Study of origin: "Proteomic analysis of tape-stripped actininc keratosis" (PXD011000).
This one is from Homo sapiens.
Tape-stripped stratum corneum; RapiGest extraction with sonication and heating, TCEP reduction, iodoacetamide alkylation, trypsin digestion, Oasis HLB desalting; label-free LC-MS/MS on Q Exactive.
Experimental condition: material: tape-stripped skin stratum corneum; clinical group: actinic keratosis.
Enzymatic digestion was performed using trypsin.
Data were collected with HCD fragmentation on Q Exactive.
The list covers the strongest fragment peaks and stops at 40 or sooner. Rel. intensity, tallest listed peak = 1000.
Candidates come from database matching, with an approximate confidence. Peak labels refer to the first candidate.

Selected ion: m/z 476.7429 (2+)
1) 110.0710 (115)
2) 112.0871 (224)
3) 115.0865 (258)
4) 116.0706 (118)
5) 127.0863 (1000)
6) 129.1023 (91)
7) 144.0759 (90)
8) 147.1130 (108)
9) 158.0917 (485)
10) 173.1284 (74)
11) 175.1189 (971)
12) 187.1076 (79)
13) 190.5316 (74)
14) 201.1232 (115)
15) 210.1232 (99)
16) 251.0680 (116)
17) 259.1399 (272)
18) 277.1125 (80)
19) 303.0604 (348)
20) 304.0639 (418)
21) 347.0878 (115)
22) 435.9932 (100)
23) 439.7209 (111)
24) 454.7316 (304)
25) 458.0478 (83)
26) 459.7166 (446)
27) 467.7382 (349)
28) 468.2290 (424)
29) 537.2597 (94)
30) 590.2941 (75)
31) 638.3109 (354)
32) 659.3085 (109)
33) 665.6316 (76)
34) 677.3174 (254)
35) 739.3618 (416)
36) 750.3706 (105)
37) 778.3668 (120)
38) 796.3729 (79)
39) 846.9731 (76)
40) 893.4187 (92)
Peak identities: 175.1189 [y1 +R], 537.2597 [y5], 638.3109 [y6 +T], 739.3618 [y7 +T], 590.2941 [b5], 677.3174 [b6 +S], 778.3668 [b7 +T], 158.0917 [y1-NH3], 259.1399 [y2-NH3], 659.3085 [b6-H2O], 750.3706 [a7], 467.7382 [precursor-H2O^2], 468.2290 [precursor-NH3^2], 112.0871 [imm. R-NH3]
Call: (+57.02)-RTTSSSTR (likely)
Neutral mass: 951.471 Da